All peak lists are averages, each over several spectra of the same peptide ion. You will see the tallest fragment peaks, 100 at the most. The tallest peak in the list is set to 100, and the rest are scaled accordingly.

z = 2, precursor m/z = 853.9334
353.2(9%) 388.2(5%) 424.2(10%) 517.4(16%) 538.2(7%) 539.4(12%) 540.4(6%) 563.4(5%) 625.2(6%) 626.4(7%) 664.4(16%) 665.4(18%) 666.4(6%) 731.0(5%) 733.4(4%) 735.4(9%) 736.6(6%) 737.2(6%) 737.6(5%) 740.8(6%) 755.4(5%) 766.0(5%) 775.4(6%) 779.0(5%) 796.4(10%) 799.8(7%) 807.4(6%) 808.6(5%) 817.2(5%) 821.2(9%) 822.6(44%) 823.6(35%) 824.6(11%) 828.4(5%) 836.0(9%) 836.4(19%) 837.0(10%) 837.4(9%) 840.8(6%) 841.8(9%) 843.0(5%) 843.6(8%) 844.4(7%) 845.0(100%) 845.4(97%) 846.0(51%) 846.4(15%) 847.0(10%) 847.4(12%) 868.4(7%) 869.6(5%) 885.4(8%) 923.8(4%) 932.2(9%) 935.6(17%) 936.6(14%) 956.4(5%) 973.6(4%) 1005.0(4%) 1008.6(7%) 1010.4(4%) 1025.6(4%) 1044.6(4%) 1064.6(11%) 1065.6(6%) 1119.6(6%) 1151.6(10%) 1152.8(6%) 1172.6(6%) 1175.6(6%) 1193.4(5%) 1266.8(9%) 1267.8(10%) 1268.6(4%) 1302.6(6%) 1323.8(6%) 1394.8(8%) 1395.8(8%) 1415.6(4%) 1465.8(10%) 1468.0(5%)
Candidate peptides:
* QLAGADSEISAFELQK	high, 99%
Calculated monoisotopic mass: 1705.8523 Da
Share of listed intensity explained: 38%
Cleavages seen: 11 of 15
Peaks accounted for: y3+ at 388.2, y4+ at 517.4, y5+ at 664.4, y6+ at 735.4, y7+ at 822.6, y8+ at 935.6, y9+ at 1064.6, y10+ at 1151.6, y11+ at 1266.8, y13+ at 1394.8, y14+ at 1465.8, y14++ at 733.4, b9+ at 885.4, b4-NH3+ at 353.2, b5-NH3+ at 424.2, b6-NH3+ at 539.4, b7-NH3+ at 626.4, b8-NH3+ at 755.4, b9-NH3+ at 868.4, b11-H2O+ at 1025.6, b12-H2O+ at 1172.6, b13-NH3+ at 1302.6, p-H2O++ at 845.0, y9+ iso1 at 1065.6, y13+ iso1 at 1395.8

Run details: The analysed material came from Danio rerio. The method of fragmentation was CID. Fragment masses are of low resolution, good to about 0.5 m/z.